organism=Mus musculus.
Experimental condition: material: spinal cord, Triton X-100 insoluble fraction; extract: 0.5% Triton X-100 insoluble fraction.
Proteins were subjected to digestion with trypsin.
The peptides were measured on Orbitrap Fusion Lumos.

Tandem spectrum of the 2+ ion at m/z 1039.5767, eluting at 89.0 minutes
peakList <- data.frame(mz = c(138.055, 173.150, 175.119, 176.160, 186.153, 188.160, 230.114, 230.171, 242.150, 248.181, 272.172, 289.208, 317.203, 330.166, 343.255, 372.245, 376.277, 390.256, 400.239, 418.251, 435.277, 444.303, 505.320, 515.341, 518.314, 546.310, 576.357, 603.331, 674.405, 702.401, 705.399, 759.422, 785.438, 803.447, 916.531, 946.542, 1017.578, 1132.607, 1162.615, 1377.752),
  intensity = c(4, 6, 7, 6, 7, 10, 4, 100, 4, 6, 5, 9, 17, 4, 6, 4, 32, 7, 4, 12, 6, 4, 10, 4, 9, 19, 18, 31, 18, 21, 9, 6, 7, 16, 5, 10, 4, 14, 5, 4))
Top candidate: [+229.1629]-STQGVTLTDLQEAEK[+229.1629] (99%)
Modifications: a TMT 6/10/11-plex tag on the N-terminus and a TMT 6/10/11-plex tag on K15
Molecular formula: C83[13C]8H154N20[15N]2O32
Monoisotopic mass: 2077.1309 Da
Precursor error: +3.8 ppm
Cleavages seen: 13 of 14
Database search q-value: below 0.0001
Neutral mass: 2077.139 Da
Order not shown by the fragments: L10-Q11
Fragment assignments: 376.277 y1+; 505.320 y2+; 576.357 y3+; 705.399 y4+; 946.542 y6+; 1162.615 y8+; 317.203 b1+; 418.251 b2+; 546.310 b3+; 603.331 b4+; 702.401 b5+; 803.447 b6+; 916.531 b7+; 1017.578 b8+; 1132.607 b9+; 400.239 b2-H2O+; 785.438 b6-H2O+; 289.208 a1+; 390.256 a2+; 518.314 a3+; 674.405 a5+; 230.114 int(TQ); 242.150 int(LQ); 330.166 int(LTD); 230.171 whole tag